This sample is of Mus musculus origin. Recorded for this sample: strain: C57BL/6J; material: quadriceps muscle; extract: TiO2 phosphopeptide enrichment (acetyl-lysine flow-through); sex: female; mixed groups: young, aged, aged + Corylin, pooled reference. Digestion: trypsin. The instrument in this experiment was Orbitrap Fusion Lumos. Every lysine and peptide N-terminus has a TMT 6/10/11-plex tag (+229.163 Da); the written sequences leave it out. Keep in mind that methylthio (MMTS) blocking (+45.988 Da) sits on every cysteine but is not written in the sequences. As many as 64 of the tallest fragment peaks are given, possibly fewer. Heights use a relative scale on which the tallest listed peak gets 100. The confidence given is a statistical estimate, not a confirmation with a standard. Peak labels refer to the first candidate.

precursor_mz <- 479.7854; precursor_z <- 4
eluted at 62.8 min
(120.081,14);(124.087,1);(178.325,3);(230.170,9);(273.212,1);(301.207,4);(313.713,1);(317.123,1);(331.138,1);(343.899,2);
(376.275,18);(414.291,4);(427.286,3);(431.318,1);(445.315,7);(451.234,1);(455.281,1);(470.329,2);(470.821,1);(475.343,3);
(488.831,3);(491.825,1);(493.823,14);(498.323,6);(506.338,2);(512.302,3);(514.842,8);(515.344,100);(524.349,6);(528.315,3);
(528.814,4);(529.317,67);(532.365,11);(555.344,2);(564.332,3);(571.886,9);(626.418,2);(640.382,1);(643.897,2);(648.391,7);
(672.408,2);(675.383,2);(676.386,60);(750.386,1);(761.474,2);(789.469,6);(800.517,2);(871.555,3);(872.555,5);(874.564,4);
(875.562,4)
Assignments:
515.344 y3-NH3
529.317 b3
676.386 b4
376.275 y1
120.081 imm(F)
532.365 y3
230.170 cleaved tag
571.886 y7-H3PO4++
648.391 a4
445.315 y4++
789.469 b5
528.814 y5++
301.207 b1
414.291 b2
564.332 y6++
475.343 y2
672.408 b9-H3PO4++
643.897 b8-H3PO4++
761.474 a5
273.212 a1
Best hit: ALDFIAS(+79.97)KGVK
Reliability: 0.99
Other contenders: none
Modifications: phosphorylation on S7 | Molecular formula: C77[13C]12H150N16[15N]3O24P | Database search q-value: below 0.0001 | Measured neutral mass: 1915.112 Da | Residues whose order the peaks leave open: none